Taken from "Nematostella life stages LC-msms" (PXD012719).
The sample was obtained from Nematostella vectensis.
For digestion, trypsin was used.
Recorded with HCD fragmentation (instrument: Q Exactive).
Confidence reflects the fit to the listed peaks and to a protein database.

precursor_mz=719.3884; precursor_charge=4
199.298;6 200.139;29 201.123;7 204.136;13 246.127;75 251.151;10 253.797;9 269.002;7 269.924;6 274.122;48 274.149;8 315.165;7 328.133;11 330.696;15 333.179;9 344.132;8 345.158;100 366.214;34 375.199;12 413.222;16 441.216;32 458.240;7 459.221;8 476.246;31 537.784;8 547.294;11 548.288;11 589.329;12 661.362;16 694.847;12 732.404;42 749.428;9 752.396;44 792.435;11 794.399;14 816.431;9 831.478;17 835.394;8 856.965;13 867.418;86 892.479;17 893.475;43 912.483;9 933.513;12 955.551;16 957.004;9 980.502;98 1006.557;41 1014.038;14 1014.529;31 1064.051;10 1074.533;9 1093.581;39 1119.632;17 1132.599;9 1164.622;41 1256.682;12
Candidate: QVISHLAVNEAEDVLHIIVSNFIEGK
Match probability: 99%
Formula: C129H208N34O40
Calculated mass: 2873.5287 Da
Error: -1.5 ppm
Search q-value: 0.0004
From protein: MMS19 nucleotide excision repair protein (NEMVEDRAFT_v1g212030, A7SGP8)
Taxon: Nematostella vectensis
Observed mass: 2873.524 Da
Order not fixed by the main ion series: Q1-S4, H5-A7, D13-L15, S20-I23, G25-K26
Assignments:
| m/z | ion |
|---|---|
| 200.139 | a2 |
| 204.136 | y2 |
| 274.149 | b5-H2O++ |
| 315.165 | y3-H2O |
| 330.696 | b6-H2O++ |
| 333.179 | y3 |
| 366.214 | b7-H2O++ |
| 537.784 | b10-NH3++ |
| 547.294 | b5-H2O |
| 548.288 | b5-NH3 |
| 661.362 | b18+++ |
| 694.847 | b13-H2O++ |
| 732.404 | b7-NH3 |
| 749.428 | b7 |
| 792.435 | y14++ |
| 794.399 | y7 |
| 816.431 | y22+++ |
| 831.478 | b8-NH3 |
| 856.965 | y15++ |
| 892.479 | y16++ |
| 893.475 | y8 |
| 957.004 | y17++ |
| 1006.557 | y9 |
| 1014.038 | y18++ |
| 1119.632 | y10 |
| 1132.599 | b21-H2O++ |
| 1256.682 | y11 |
Looks chimeric with: C(cam)LALLDYLTNNK, charge 2, m/z 719.37; its peaks: b2 274.122, b3 345.158, y3 375.199, b4 458.240, y4 476.246, y5 589.329, y6 752.396, y7 867.418, y8 980.502, y9 1093.581, y10 1164.622